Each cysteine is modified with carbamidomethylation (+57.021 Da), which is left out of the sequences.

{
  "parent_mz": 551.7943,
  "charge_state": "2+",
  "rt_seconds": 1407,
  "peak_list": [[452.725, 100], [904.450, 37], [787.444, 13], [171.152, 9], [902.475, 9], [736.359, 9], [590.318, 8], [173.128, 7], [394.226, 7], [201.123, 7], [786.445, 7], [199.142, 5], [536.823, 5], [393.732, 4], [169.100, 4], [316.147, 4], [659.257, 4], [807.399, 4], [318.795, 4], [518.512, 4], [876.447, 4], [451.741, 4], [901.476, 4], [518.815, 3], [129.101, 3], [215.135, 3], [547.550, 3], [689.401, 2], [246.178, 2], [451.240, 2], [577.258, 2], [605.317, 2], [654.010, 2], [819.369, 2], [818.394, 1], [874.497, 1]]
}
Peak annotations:
m/z 246.178: y2+ +VK
m/z 605.317: y5+ +TEE
m/z 736.359: y6+ +M
m/z 807.399: y7+ +A
m/z 904.450: y8+ +P
m/z 452.725: y8++
m/z 199.142: b2+ +VV
m/z 171.152: a2+
m/z 169.100: internal PA
Best hit: VVPAMTEEVK
Chance of being right: 99%
Chemical formula: C48H83N11O16S; Monoisotopic mass: 1101.5740 Da; Precursor mass error: +0.0 ppm; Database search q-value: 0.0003; Residues the ladder does not order: T6-E8, V9-K10

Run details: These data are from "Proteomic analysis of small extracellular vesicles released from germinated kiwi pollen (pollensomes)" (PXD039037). Species: Actinidia chinensis. Sample details: material: extracellular vesicles from pollen; treatment: germinated pollen; medium: germination medium (10% sucrose, boric acid, calcium nitrate). Protease for the digest: trypsin. MS/MS acquired on TripleTOF 6600.